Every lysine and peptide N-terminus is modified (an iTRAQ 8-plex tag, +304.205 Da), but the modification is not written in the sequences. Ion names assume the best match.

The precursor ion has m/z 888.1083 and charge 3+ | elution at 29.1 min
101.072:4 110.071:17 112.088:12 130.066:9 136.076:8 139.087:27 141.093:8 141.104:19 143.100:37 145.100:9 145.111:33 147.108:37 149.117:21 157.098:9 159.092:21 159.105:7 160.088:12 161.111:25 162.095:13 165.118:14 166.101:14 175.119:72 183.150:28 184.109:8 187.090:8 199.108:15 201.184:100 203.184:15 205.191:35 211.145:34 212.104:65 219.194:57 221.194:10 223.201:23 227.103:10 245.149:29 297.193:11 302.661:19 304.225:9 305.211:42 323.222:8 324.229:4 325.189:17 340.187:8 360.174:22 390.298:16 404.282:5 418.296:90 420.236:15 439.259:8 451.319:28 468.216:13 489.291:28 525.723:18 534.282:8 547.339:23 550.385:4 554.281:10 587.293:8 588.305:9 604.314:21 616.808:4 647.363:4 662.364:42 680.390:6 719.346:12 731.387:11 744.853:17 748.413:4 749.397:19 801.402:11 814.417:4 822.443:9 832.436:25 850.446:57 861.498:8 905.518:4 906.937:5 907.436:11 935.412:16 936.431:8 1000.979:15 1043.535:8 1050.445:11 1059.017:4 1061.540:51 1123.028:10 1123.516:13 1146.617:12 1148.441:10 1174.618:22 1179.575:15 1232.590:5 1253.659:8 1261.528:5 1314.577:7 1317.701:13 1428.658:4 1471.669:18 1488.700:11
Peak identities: {"y1 +R": 175.119, "y4 +SAR": 489.291, "y4++": 245.149, "y5 +D": 604.314, "y5++": 302.661, "y6 +D": 719.346, "y6++": 360.174, "y8 +TD": 935.412, "y8++": 468.216, "y9 +D": 1050.445, "y9++": 525.723, "y13": 1488.700, "y13++": 744.853, "y14++ +I": 801.402, "y16++ +PN": 906.937, "y18++ +ST": 1000.979, "y20++ +ED": 1123.028, "b1 +I": 418.296, "b2 +E": 547.339, "b3 +D": 662.364, "b4 +S": 749.397, "b5 +T": 850.446, "b7 +PN": 1061.540, "b8 +I": 1174.618, "y5-NH3": 587.293, "y10-NH3": 1148.441, "y11-NH3": 1261.528, "y13-NH3": 1471.669, "b4-H2O": 731.387, "b5-H2O": 832.436, "b7-H2O": 1043.535, "b9-H2O": 1253.659, "a1": 390.298, "internal IP-CO": 183.150, "internal PN-CO": 184.109, "internal TP": 199.108, "internal IP": 211.145, "internal PN": 212.104, "internal IPL": 324.229, "internal PNI": 325.189, "internal PLID": 439.259, "internal PLIDD": 554.281, "immonium R-NH3": 112.088, "cleaved tag": 305.211}
Sequence: IEDSTPNIPLIDDTDDDSARR
Certainty: 0.99
Chemical formula: C103[13C]7H180N31[15N]O44 | Monoisotopic mass: 2661.3036 Da | Precursor mass error: -0.2 ppm | Share of listed intensity explained: 54% | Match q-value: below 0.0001 | Protein: Calcium-transporting ATPase (A0A3Q1EMA1) | Position in protein: 1189-1209 | Organism: Acanthochromis polyacanthus

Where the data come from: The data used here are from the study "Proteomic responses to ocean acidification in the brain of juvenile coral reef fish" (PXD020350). Sample organism: Acanthochromis polyacanthus. The sample: material: whole brain; time: juvenile, 5 weeks old; extract: protein, tryptic peptides, SCX fractionated; mixed channels: control and elevated CO2 (short-term, long-term, inter-generational) for sensitive and tolerant parental phenotypes. Protein digestion was performed with trypsin. The experiment used Q Exactive HF as its mass spectrometer.